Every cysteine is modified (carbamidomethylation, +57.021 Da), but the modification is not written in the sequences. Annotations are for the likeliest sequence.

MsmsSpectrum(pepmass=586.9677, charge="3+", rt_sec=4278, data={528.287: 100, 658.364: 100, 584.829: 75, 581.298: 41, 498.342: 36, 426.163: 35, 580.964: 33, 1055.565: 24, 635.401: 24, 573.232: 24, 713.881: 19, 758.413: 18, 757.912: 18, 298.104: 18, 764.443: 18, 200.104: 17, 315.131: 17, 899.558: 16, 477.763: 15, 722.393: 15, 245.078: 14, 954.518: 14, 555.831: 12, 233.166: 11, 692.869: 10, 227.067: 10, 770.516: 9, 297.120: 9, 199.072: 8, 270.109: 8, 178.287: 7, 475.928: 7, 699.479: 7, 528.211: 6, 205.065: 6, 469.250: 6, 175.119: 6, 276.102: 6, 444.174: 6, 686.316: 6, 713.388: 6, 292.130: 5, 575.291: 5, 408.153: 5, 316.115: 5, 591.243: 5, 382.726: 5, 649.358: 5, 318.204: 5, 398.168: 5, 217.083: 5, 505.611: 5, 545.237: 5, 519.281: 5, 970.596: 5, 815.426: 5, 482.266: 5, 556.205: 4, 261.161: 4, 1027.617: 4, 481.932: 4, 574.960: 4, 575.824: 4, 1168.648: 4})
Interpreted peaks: 175.12 -> y1; 498.34 -> y4; 635.40 -> y5; 318.20 -> y5++; 764.44 -> y6; 382.73 -> y6++; 954.52 -> y7; 477.76 -> y7++; 1055.57 -> y8; 528.29 -> y8++; 1168.65 -> y9; 584.83 -> y9++; 658.36 -> y10++; 722.39 -> y11++; 481.93 -> y11+++; 757.91 -> y12++; 505.61 -> y12+++; 815.43 -> y13++; 245.08 -> b2; 316.12 -> b3; 444.17 -> b4; 591.24 -> b5; 469.25 -> y7-NH3++; 519.28 -> y8-H2O++; 575.82 -> y9-H2O++; 649.36 -> y10-H2O++; 713.39 -> y11-H2O++; 713.88 -> y11-NH3++; 227.07 -> b2-H2O; 298.10 -> b3-H2O; 426.16 -> b4-H2O; 573.23 -> b5-H2O; 686.32 -> b6-H2O; 217.08 -> a2; 580.96 -> precursor-H2O+++; 581.30 -> precursor-NH3+++; 200.10 -> internal AQ; 233.17 -> internal FI-CO; 261.16 -> internal FI; 292.13 -> internal TW(kyn); 315.13 -> internal DAQ; 482.27 -> y11+++ M+1; 758.41 -> y12++ M+1
Peptide matches:
1) EDAQFITW(kyn)EHPLIR	probable
PTMs: oxidation to kynurenine on W8; Molecular formula: C80H119N21O24; Error: +4.3 ppm; Intensity explained: 84%; Cleavages seen: 11 of 13; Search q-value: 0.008; Protein match: RNA polymerase-associated protein RapA (rapA, P60241); Protein positions: 772-785; Residues whose order the peaks leave open: P11-I13

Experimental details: Sample: Escherichia coli. The sample: fraction: peptide SEC fraction 10. Enzyme: trypsin. Precursors were fragmented using HCD; instrument: Orbitrap Fusion Lumos.